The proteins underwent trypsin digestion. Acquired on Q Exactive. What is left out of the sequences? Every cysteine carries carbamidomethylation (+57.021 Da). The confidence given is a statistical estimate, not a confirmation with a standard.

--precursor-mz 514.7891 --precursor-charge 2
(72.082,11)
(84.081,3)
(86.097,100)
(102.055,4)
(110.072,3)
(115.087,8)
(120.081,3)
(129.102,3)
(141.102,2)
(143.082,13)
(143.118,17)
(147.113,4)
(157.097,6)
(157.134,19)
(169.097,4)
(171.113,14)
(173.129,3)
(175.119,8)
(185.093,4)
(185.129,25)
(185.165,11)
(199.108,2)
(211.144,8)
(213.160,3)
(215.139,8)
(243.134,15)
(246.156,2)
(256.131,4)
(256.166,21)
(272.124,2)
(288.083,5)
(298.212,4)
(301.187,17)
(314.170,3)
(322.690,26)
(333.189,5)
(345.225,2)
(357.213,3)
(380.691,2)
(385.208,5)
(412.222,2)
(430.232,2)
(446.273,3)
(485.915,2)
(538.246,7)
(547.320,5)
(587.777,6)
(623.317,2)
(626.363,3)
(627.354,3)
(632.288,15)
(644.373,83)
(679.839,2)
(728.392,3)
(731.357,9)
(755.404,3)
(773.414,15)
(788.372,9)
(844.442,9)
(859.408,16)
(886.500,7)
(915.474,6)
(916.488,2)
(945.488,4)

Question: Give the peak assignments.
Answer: 175.119: y1 +R | 246.156: y2 +A | 333.189: y3 +S | 446.273: y4 +L | 547.320: y5 +T | 644.373: y6 +P | 322.690: y6++ | 773.414: y7 +E | 886.500: y8 +L | 143.082: b2 +AA | 256.166: b3 +L | 385.208: b4 +E | 626.363: y6-H2O | 755.404: y7-H2O | 115.087: a2 | 357.213: a4 | 157.134: int AL-CO | 171.113: int PT-CO | 185.129: int AL | 199.108: int PT | 215.139: int TL | 243.134: int LE | 314.170: int ALE | 86.097: imm(L/I) | 102.055: imm(E)

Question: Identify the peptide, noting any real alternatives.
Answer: AALEPTLSAR
Posterior probability: 0.99
Other contenders: nothing close

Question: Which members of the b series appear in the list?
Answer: b2, b3 and b4.

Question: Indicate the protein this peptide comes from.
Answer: Thiamine pyrophosphate-binding protein (EHO51_01525, A0A3G8M0S9, Methylocystis rosea), residues 350 to 359; it is shared, with other genes numbering 1.

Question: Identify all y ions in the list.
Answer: y1, y2, y3, y4, y5, y6, y7 and y8.